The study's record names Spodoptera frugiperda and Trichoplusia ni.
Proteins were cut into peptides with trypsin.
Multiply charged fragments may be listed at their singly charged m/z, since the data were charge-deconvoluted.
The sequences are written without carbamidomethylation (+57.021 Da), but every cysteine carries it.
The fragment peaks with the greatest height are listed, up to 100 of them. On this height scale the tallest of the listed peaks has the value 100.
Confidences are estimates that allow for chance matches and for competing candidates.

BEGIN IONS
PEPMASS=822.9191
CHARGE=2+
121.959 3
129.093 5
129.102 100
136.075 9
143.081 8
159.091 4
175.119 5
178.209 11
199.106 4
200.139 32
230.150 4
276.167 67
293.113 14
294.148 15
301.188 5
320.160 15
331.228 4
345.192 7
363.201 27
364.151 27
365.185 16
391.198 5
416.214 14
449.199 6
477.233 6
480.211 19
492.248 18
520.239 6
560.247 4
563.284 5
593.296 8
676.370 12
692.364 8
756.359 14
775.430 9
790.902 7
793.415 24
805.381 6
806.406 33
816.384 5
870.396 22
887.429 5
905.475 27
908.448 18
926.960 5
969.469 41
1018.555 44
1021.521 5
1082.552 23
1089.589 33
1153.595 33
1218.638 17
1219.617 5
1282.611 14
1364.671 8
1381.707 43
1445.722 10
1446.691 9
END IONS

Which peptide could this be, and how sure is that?
AKYEALVNYIDAM(ox)K - 0.99

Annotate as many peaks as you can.
y1-H2O at 129.102 | imm. Y at 136.075 | b2 at 200.139 | y2-CH4SO at 230.150 | y2 at 294.148 | y3-CH4SO at 301.188 | b3-H2O at 345.192 | b3 at 363.201 | int YEA at 364.151 | y3 at 365.185 | int NYI at 391.198 | y4-CH4SO at 416.214 | int YEAL at 477.233 | y4 at 480.211 | b4 at 492.248 | b5 at 563.284 | y5 at 593.296 | b6 at 676.370 | y6-CH4SO at 692.364 | y6 at 756.359 | b7 at 775.430 | y7-CH4SO at 806.406 | y7 at 870.396 | y8-CH4SO at 905.475 | y8 at 969.469 | y9-CH4SO at 1018.555 | y9 at 1082.552 | y10-CH4SO at 1089.589 | y10 at 1153.595 | y11-CH4SO at 1218.638 | y11 at 1282.611 | y12-CH4SO at 1381.707 | y12 at 1445.722

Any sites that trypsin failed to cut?
Cleavage was missed after K2, for a total of 1.